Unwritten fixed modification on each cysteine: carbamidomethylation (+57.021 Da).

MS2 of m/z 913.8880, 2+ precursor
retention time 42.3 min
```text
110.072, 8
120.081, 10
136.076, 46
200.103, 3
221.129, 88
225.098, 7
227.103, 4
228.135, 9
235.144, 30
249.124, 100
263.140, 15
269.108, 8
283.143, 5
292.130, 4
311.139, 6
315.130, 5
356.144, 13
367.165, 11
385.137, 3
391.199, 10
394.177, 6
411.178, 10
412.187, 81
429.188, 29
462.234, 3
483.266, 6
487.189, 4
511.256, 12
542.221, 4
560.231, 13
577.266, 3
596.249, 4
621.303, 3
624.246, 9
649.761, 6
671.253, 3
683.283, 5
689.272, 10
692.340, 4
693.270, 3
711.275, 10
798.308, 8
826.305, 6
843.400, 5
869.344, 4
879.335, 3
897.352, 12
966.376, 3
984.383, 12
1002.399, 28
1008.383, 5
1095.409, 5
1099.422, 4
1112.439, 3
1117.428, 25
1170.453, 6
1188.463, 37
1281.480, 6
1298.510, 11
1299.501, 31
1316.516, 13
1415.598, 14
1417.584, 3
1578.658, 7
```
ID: TFYVQADSPEEMHSW (high)
Modified residues: none
Mass error: -0.2 ppm
Intensity explained: 90%
Bonds covered: 10 of 14
Source protein: Pleckstrin homology domain-containing family A member 1 (PLEKHA1, Q9HB21)
Position in protein: 266-280
Species: Homo sapiens
Neutral mass: 1825.761 Da
Identified fragments:
110.07  immonium H
120.08  immonium F
136.08  immonium Y
200.10  int. QA
221.13  a2
225.10  int. HS
227.10  int. PE
228.14  int. VQ
235.14  int. YV-CO
249.12  b2
263.14  int. YV
269.11  int. MH
283.14  int. FY-CO
292.13  y2
311.14  int. FY
315.13  int. QAD
356.14  int. PEE
391.20  int. YVQ
394.18  b3-H2O
411.18  y3-H2O
412.19  b3
429.19  y3
462.23  int. YVQA
487.19  int. PEEM
511.26  b4
542.22  y4-H2O
560.23  y4
621.30  b5-H2O
624.25  int. PEEMH
649.76  y11-H2O^2+
689.27  y5
692.34  b6-H2O
711.28  int. PEEMHS
897.35  y7-H2O
984.38  y8-H2O
1002.40  y8
1099.42  y9-H2O
1117.43  y9
1170.45  y10-H2O
1188.46  y10
1298.51  y11-H2O
1299.50  y11-NH3
1316.52  y11
1415.60  y12
1578.66  y13

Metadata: Organism(s): Homo sapiens. Fragmented by HCD.